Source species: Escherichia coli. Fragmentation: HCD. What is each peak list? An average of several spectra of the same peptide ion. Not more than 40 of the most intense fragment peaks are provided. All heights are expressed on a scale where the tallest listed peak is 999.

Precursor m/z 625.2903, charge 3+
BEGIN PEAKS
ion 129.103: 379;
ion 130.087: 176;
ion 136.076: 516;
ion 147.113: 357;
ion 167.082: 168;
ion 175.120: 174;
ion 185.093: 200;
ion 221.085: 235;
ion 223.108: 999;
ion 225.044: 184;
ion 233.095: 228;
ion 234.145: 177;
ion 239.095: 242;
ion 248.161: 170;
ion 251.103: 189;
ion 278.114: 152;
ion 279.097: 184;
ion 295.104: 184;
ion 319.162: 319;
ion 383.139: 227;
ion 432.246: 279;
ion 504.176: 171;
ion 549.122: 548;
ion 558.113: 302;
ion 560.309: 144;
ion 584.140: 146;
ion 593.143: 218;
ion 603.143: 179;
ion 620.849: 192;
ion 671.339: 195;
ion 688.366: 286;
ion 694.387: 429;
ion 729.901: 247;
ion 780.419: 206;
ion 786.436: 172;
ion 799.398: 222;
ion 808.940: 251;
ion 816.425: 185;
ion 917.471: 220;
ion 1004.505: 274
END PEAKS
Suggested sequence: SYQNYDVSTQQQLGDK
Confidence: confident
Mods: none; Chemical formula: C79H120N22O31; Monoisotopic mass: 1872.8490 Da; From protein: Vitamin B12 transporter BtuB (btuB, P06129); Residues: 168-183; Residues whose order the peaks leave open: S1-Y2, Q3-V7, G14-D15
Fragment ions: 129.10 -> y(1)-H2O; 130.09 -> y(1)-NH3; 136.08 -> imm(Y); 147.11 -> y(1); 223.11 -> a(2); 233.10 -> b(2)-H2O; 251.10 -> b(2); 278.11 -> NY internal; 279.10 -> YD internal; 319.16 -> y(3); 432.25 -> y(4); 560.31 -> y(5); 671.34 -> y(6)-NH3; 688.37 -> y(6); 799.40 -> y(7)-NH3; 816.43 -> y(7); 917.47 -> y(8); 1004.51 -> y(9)